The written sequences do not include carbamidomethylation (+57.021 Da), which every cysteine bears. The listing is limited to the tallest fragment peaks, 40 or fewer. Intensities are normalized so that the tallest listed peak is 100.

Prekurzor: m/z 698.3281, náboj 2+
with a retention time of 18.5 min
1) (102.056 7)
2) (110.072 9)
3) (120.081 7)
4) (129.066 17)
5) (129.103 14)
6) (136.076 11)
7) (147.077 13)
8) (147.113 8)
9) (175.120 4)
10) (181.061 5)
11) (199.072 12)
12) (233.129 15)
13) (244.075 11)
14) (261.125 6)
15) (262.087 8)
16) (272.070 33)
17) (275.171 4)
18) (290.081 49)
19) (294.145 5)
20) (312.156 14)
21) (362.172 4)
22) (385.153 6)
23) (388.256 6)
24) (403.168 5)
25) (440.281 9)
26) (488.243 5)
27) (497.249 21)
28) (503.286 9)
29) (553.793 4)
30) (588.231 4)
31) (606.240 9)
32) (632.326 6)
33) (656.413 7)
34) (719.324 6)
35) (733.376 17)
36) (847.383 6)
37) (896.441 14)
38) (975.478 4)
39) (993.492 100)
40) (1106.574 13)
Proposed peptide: ECLPYTEDLQK (prob. 99%)
Formula: C60H94N14O22S | Precursor error: +2.1 ppm | Explained intensity: 76% | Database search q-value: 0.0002 | Protein match: IMS import disulfide relay-system CHCH-CHCH-like Cx9C domain-containing protein (PF3D7_1467800, Q8IKF9) | Taxon: Plasmodium falciparum | Stretches of unproven order: E1-C2
Explained peaks: [(102.06, "a1"), (129.10, "y1-H2O"), (136.08, "imm(Y)"), (147.11, "y1"), (233.13, "internal PY-CO"), (261.13, "internal PY"), (262.09, "a2"), (272.07, "b2-H2O"), (275.17, "y2"), (290.08, "b2"), (362.17, "internal PYT"), (385.15, "b3-H2O"), (388.26, "y3"), (403.17, "b3"), (488.24, "y8-H2O²⁺"), (497.25, "y8²⁺"), (503.29, "y4"), (553.79, "y9²⁺"), (606.24, "internal PYTED"), (632.33, "y5"), (719.32, "internal PYTEDL"), (733.38, "y6"), (896.44, "y7"), (975.48, "y8-H2O"), (993.49, "y8"), (1106.57, "y9")]

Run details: This one is from Plasmodium falciparum 3D7. Experimental condition: strain: 3D7; material: gametocytes; extract: acid-extracted histones, in-gel digest. For digestion, trypsin was used. Mass spectrometer: Q Exactive Plus.